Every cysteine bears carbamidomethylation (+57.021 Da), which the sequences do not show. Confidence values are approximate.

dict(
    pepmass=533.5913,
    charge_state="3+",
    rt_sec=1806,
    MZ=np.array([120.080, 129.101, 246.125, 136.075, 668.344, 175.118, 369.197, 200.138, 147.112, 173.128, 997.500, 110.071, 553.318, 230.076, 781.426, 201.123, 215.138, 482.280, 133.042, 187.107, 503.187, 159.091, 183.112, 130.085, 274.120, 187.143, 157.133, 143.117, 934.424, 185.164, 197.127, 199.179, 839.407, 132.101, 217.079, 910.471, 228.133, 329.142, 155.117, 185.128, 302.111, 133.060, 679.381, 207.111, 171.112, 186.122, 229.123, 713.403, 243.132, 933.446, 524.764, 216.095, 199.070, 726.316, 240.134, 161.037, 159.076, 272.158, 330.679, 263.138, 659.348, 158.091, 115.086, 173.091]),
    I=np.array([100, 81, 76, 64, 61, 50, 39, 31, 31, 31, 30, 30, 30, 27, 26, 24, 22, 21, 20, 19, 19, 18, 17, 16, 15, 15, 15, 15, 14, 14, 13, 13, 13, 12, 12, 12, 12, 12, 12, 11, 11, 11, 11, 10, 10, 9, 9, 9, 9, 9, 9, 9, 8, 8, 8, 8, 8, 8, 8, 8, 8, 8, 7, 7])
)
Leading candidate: CINDVSEIDAIGHR - secure, 99%
Modifications: only the fixed ones
Calculated monoisotopic mass: 1597.7519 Da
Precursor error: +0.1 ppm
Share of listed intensity explained: 34%
Bond coverage: 10 of 13
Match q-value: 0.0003
Neutral mass: 1597.752 Da
Ions assigned: 175.118: y1 +R | 369.197: y3 +GH | 482.280: y4 +I | 553.318: y5 +A | 668.344: y6 +D | 781.426: y7 +I | 910.471: y8 +E | 997.500: y9 +S | 274.120: b2 +CI | 503.187: b4 +ND | 158.091: y1-NH3 | 133.042: a1 | 246.125: a2 | 329.142: int. NDV | 110.071: imm(H)

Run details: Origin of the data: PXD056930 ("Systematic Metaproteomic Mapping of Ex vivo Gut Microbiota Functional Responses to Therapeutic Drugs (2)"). Sample details: organism: human gut metagenome; material: feces (ex vivo cultured gut microbiota). enzyme=trypsin. Instrument and fragmentation method: Orbitrap Exploris 480, HCD.